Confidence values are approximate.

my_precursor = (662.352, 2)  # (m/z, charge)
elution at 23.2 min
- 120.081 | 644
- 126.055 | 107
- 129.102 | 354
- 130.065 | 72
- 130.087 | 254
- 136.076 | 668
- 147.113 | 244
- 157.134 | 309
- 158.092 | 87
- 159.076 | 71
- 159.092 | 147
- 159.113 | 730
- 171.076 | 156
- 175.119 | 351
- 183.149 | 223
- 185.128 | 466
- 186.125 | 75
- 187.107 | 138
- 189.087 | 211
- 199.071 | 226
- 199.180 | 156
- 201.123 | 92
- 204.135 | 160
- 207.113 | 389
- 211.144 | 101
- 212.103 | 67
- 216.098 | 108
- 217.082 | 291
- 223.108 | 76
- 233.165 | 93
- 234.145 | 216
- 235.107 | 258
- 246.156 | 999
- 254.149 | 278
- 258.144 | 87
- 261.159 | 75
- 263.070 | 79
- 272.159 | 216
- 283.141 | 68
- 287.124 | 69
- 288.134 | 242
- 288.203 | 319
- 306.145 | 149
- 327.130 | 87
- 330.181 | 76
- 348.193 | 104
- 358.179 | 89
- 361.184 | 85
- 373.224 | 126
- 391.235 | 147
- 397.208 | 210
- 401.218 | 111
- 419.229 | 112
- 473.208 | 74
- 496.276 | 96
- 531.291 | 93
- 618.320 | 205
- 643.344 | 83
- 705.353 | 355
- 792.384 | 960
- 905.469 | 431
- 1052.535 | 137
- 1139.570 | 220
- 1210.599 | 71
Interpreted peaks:
y1 +R 175.119
y2 +A 246.156
y3 +D 361.184
y5 +AV 531.291
y6 +S 618.320
y7 +S 705.353
y8 +S 792.384
y9 +L 905.469
y10 +F 1052.535
y11 +S 1139.570
y12 +A 1210.599
b2 +IA 185.128
b3 +S 272.159
b4 +F 419.229
y1-17 158.092
b3-18 254.149
b4-18 401.218
a2 157.134
a4 391.235
int(AS) 159.076
int(LS) 201.123
int(SF-28) 207.113
int(FL-28) 233.165
int(SF) 235.107
int(SAV) 258.144
int(FL) 261.159
int(ASF-18) 288.134
int(ASF) 306.145
int(SFL-18) 330.181
int(SFL) 348.193
immonium F 120.081
Match: IASFLSSSAVDAR (99%)
Modifications: none
Formula: C57H94N16O20
Calculated mass: 1322.6830 Da
Share of listed intensity explained: 57%
Bond coverage: 11 of 12
Species: Mus musculus
Neutral mass: 1322.689 Da
Stretches of unproven order: A9-V10

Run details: The sample was taken from Mus musculus. Conditions of this sample: strain: E14 embryonic stem cells; material: cells; treatment: control: 3HA tag only (empty pCAG-3HA); extract: anti-HA immunoprecipitation. The protease used was trypsin. Instrument and fragmentation method: Q Exactive, HCD.